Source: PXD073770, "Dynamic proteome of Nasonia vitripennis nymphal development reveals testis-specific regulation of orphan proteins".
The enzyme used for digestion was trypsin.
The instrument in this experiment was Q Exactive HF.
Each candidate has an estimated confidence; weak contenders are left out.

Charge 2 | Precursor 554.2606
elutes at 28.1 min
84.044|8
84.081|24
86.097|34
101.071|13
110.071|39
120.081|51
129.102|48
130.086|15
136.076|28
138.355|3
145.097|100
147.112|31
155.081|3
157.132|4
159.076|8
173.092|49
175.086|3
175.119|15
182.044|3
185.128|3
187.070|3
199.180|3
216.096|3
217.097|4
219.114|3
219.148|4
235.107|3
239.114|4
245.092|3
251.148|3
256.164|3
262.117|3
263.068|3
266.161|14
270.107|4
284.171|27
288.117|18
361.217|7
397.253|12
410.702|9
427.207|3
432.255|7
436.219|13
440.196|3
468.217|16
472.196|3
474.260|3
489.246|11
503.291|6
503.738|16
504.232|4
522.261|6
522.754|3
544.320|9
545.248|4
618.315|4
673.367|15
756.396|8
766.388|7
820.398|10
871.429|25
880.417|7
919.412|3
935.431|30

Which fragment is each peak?
84.04 Imm-E-H2O, 84.08 Imm-K-NH3, 86.10 Imm-L/I, 110.07 Imm-H, 120.08 Imm-F, 129.10 y_1-H2O, 130.09 y_1-NH3, 145.10 a_2, 147.11 y_1, 155.08 b_2-H2O, 159.08 int. AD-CO, 173.09 b_2, 187.07 int. AD, 251.15 int. LH, 263.07 int. DM[+15.9949], 266.16 y_2-H2O, 270.11 b_3-H2O, 284.17 y_2, 288.12 b_3, 397.25 y_3, 410.70 y_6^2+, 436.22 y_7-CH4SO^2+, 468.22 y_7^2+, 472.20 b_8-H2O^2+, 503.74 y_8^2+, 522.26 precursor-CH4SO^2+, 544.32 y_4, 545.25 precursor-H2O^2+, 673.37 y_5, 756.40 y_6-CH4SO, 820.40 y_6, 871.43 y_7-CH4SO, 935.43 y_7

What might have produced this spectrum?
#1 TADM[+15.9949]EFLHK	99%

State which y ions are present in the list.
y1, y2, y3, y4, y5, y6, y7 and y8.

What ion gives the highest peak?
Identity of m/z 145.097: a_2 - the first 2 residues (TA), charge 1+, minus CO.

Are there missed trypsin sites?
The peptide contains none.